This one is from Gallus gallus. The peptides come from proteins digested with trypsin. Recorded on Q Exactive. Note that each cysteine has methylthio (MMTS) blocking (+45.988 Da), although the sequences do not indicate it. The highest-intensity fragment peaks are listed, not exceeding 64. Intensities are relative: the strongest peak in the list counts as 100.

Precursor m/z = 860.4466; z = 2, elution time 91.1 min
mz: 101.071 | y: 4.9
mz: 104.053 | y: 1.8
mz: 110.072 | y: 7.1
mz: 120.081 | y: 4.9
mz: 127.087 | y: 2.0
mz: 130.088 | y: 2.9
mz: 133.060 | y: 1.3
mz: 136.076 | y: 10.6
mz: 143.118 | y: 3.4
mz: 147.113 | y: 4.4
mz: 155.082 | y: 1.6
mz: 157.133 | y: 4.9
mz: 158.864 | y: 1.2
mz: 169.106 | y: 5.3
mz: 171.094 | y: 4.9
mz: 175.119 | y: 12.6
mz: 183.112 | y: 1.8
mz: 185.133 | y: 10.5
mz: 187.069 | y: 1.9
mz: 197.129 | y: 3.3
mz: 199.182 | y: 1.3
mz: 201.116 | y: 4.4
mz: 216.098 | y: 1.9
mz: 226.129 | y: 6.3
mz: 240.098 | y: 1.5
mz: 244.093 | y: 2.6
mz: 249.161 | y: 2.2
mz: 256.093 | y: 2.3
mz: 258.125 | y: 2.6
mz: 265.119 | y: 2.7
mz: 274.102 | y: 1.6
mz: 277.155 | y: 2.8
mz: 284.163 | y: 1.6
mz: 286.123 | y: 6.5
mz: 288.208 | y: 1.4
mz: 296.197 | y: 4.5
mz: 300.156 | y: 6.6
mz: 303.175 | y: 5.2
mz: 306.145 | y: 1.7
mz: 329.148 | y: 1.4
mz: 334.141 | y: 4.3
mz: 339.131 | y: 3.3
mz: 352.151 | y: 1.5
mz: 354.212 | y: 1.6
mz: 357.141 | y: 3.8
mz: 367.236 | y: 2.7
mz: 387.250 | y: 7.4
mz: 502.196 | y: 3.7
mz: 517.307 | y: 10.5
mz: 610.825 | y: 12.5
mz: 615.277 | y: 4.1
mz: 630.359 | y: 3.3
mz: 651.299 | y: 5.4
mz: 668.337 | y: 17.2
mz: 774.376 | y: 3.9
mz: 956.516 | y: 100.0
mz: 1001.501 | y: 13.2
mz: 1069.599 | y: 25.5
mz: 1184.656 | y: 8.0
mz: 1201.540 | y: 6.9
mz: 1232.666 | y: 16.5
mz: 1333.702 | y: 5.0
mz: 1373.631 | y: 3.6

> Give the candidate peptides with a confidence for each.
- IADSTYLPTQQDVLR [confident, 99%]

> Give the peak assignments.
Imm-Q (101.071), Imm-Y (136.076), a(2) (157.133), y(1) (175.119), int QD-CO (216.098), int QD (244.093), int YL-CO (249.161), int ADS-H2O (256.093), int TY (265.119), int ADS (274.102), int YL (277.155), b(3) (300.156), int STY-H2O (334.141), int STY (352.151), y(5) (630.359), b(6) (651.299), y(8) (956.516), y(9) (1069.599), y(10) (1232.666), y(11) (1333.702)

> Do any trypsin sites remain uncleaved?
None were missed.

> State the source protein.
Guanine nucleotide-binding protein subunit alpha (GNAQ, Q5F3B5), residues 167 to 181.

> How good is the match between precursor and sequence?
Compared with the calculated m/z (860.4492), the error amounts to -3.1 ppm.

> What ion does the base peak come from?
What appears at m/z 956.516 is y(8), namely the last 8 residues (PTQQDVLR), charge 1+.